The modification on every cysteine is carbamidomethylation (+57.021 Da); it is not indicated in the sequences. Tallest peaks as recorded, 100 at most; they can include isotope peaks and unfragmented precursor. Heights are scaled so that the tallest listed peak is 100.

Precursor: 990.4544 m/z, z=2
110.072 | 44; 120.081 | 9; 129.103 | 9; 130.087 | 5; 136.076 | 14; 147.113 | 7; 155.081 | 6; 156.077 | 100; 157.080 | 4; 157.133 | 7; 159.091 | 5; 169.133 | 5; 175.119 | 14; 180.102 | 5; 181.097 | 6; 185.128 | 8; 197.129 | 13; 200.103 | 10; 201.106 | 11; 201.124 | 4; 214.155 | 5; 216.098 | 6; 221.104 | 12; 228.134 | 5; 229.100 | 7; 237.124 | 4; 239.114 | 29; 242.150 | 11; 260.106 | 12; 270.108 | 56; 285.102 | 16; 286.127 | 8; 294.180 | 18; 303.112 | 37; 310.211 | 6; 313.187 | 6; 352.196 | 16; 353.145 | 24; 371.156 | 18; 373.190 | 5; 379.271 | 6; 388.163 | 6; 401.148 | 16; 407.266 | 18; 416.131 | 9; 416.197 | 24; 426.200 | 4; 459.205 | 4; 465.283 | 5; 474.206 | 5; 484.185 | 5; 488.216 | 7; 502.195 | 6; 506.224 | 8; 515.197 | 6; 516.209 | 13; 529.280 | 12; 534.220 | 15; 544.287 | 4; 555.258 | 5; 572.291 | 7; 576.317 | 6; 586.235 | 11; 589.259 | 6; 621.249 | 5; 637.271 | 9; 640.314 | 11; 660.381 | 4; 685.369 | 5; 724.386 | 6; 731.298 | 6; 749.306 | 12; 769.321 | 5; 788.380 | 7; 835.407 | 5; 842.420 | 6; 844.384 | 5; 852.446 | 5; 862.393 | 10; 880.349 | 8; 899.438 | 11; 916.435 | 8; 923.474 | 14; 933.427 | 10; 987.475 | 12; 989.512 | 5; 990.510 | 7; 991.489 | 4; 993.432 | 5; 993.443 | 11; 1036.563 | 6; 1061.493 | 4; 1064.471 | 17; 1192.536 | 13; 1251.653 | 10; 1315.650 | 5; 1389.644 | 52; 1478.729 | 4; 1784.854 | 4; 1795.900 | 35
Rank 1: MPGDTYSQLAQMQILM(ox)H
Chance of being right: 99%
Modified residues: oxidation on M16
Calculated mass: 1978.8951 Da
Share of listed intensity explained: 52%
Backbone bonds with an ion: 12 of 16
Fragment assignments:
immonium H: 110.072
immonium Y: 136.076
y1: 156.077
y1 13C: 157.080
a2: 201.106
b2: 229.100
y2-CH4SO: 239.114
internal PGD: 270.108
y2-H2O: 285.102
y2: 303.112
internal QLA: 313.187
y3-CH4SO: 352.196
internal PGDT: 371.156
internal MQI: 373.190
internal QMQ: 388.163
b4: 401.148
y3: 416.197
internal AQMQ: 459.205
y4-CH4SO: 465.283
b5-H2O: 484.185
b5: 502.195
y4: 529.280
internal PGDTY: 534.220
internal PGDTYS: 621.249
y5-NH3: 640.314
y6-CH4SO: 724.386
y6: 788.380
y7-CH4SO: 852.446
b8: 880.349
y7: 916.435
y8-CH4SO: 923.474
y8: 987.475
b9: 993.432
y9-CH4SO: 1036.563
b10: 1064.471
b11: 1192.536
y11-CH4SO: 1251.653
y11: 1315.650
y12: 1478.729
y16-CH4SO: 1784.854

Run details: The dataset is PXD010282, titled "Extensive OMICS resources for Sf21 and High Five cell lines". The study's record names Spodoptera frugiperda and Trichoplusia ni. Sample conditions: strain: Sf21; material: cells; extract: tryptic peptides, high pH reversed-phase prefractionated; method: MaxQuant Andromeda peak list, HCD FTMS. Protease used: trypsin. These are deconvoluted peaks, so an ion of higher charge, the precursor included, can appear at its 1+ m/z.